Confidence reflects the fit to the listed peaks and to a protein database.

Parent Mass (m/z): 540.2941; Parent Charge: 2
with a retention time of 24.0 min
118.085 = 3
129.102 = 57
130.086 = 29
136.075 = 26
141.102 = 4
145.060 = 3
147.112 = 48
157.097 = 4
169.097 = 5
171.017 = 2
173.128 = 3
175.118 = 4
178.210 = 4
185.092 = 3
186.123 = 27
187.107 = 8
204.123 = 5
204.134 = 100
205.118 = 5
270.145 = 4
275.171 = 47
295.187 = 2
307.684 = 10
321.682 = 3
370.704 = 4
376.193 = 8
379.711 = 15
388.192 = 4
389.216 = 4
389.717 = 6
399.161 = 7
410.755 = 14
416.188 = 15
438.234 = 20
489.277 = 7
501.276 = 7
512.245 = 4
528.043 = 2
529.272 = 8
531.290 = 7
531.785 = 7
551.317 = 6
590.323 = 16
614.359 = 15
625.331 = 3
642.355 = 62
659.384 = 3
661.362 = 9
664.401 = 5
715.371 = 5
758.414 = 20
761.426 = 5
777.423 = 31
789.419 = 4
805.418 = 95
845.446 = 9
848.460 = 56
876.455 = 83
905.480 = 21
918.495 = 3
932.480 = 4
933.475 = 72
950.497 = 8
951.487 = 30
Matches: {"SGDRILYAGK": "99%"}
PTMs: none
Chemical formula: C47H78N14O15
Monoisotopic mass: 1078.5771 Da
Precursor error: -3.2 ppm
Share of listed intensity explained: 80%
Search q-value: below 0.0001
Order not shown by the fragments: S1-G2
Ions assigned:
118.085 = 3 none
129.102 = 57 y1-H2O
130.086 = 29 y1-NH3
136.075 = 26 immonium Y
141.102 = 4 none
145.060 = 3 b2
147.112 = 48 y1
157.097 = 4 none
169.097 = 5 none
171.017 = 2 none
173.128 = 3 none
175.118 = 4 none
178.210 = 4 none
185.092 = 3 none
186.123 = 27 y2-H2O
187.107 = 8 y2-NH3
204.123 = 5 none
204.134 = 100 y2
205.118 = 5 none
270.145 = 4 none
275.171 = 47 y3
295.187 = 2 none
307.684 = 10 none
321.682 = 3 b6 2+
370.704 = 4 none
376.193 = 8 none
379.711 = 15 none
388.192 = 4 a4
389.216 = 4 none
389.717 = 6 none
399.161 = 7 b4-NH3
410.755 = 14 y7 2+
416.188 = 15 b4
438.234 = 20 y4
489.277 = 7 none
501.276 = 7 a5
512.245 = 4 b5-NH3
528.043 = 2 none
529.272 = 8 b5
531.290 = 7 prec-H2O 2+
531.785 = 7 prec-NH3 2+
551.317 = 6 y5
590.323 = 16 none
614.359 = 15 a6
625.331 = 3 b6-NH3
642.355 = 62 b6
659.384 = 3 none
661.362 = 9 none
664.401 = 5 y6
715.371 = 5 none
758.414 = 20 none
761.426 = 5 none
777.423 = 31 a7
789.419 = 4 none
805.418 = 95 b7
845.446 = 9 none
848.460 = 56 a8
876.455 = 83 b8
905.480 = 21 a9
918.495 = 3 y8-NH3
932.480 = 4 none
933.475 = 72 b9
950.497 = 8 none
951.487 = 30 none

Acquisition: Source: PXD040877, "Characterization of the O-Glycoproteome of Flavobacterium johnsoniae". In terms of species, the sample is from Flavobacterium johnsoniae UW101. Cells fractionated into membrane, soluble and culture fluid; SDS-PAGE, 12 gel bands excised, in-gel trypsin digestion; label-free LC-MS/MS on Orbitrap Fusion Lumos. Recorded for this sample: strain: UW101; extract: SDS-PAGE gel bands, trypsin digest. Proteolytic enzyme: trypsin. Measurements were performed with Orbitrap Fusion Lumos as the instrument.